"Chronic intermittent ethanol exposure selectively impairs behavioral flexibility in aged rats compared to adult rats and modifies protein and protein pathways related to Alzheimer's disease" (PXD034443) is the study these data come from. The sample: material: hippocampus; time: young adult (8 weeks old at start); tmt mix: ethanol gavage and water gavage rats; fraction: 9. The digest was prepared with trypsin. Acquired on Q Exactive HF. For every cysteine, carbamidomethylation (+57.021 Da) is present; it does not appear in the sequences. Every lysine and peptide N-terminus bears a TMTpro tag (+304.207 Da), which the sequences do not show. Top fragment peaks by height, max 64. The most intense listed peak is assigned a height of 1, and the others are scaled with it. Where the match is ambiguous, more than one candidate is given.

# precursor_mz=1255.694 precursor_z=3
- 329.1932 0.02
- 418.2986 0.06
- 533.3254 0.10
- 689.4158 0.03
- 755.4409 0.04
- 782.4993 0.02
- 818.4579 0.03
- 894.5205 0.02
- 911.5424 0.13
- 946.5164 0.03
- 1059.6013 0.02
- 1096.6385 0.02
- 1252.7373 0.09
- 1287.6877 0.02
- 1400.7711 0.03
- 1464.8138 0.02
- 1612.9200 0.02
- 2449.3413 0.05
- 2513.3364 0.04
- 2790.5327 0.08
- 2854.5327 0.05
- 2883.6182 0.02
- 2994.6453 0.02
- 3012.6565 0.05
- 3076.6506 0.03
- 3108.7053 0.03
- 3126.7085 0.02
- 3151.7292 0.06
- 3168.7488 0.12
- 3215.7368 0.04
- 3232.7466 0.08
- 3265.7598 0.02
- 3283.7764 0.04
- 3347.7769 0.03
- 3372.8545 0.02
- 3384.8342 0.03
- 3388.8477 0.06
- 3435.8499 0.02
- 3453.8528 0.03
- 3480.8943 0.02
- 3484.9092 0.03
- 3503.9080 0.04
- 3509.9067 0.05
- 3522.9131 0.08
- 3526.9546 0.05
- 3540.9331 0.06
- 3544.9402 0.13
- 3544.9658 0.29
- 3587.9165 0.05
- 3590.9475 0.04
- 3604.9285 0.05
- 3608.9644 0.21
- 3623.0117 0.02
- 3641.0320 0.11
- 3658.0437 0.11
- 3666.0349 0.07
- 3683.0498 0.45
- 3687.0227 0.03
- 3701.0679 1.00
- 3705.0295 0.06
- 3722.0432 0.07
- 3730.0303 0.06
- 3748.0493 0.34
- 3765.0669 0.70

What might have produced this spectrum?
IDGVEQLNNILVIGM[+15.9949]TNRPDLIDEALLRPGR
Confidence in the match: secure, 99%
Also possible: none

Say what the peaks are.
329.1932 is y3, 418.2986 is b1, 533.3254 is b2, 689.4158 is b4, 782.4993 is y7, 818.4579 is b5, 894.5205 is y8-NH3, 911.5424 is y8, 946.5164 is b6, 1059.6013 is b7, 1252.7373 is y11, 1287.6877 is b9, 1400.7711 is b10, 1464.8138 is y13, 1612.9200 is b12, 2449.3413 is b20-CH4SO, 2513.3364 is b20, 2790.5327 is b23-CH4SO, 2854.5327 is b23, 2883.6182 is y26-CH4SO, 3012.6565 is y27-CH4SO, 3076.6506 is y27, 3168.7488 is y29-CH4SO, 3215.7368 is y29-NH3, 3232.7466 is y29, 3283.7764 is y30-CH4SO, 3347.7769 is y30, 3526.9546 is b30-CH4SO, 3590.9475 is b30, 3765.0669 is precursor

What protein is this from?
Vesicle-fusing ATPase (Nsf, Q9QUL6), residues 358 to 388 (shared; other genes: 1).

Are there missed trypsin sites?
Count: 0.

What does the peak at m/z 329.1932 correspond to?
The signal at m/z 329.1932 is annotated y3: the last 3 residues (PGR), charge 1+.